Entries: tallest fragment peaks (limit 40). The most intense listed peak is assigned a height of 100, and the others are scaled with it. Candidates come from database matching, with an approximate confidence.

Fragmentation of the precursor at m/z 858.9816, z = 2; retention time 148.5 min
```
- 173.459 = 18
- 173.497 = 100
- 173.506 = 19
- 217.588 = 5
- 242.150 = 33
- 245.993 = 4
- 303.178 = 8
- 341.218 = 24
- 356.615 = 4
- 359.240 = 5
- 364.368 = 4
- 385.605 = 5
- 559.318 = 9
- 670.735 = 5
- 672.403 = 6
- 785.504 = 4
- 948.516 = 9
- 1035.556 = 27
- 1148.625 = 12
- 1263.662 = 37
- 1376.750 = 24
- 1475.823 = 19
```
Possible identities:
1. IQVIDISM(diox)ILAEAIR | 90%
Modifications: dioxidation on M8
Elemental formula: C75H133N19O24S
Calculated monoisotopic mass: 1715.9492 Da
Share of listed intensity explained: 54%
Bond coverage: 9 of 14
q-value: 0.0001
Measured neutral mass: 1715.949 Da
Order taken from the database: I1-Q2, M8-I9, A11-E12, A13-R15
Peak assignments: y11+ = 1263.66, b2+ = 242.15, y9+ = 1035.56, y12+ = 1376.75, b3+ = 341.22, y13+ = 1475.82, y10+ = 1148.63, y8+ = 948.52, y5+ = 559.32, y6+ = 672.40, y3+ = 359.24

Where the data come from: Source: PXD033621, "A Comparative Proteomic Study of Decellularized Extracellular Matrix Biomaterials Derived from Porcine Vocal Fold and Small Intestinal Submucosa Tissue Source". Organism(s): Sus scrofa. Conditions of this sample: material: small intestinal submucosa; treatment: decellularized (commercial). Enzyme: trypsin. Recorded on Orbitrap Fusion.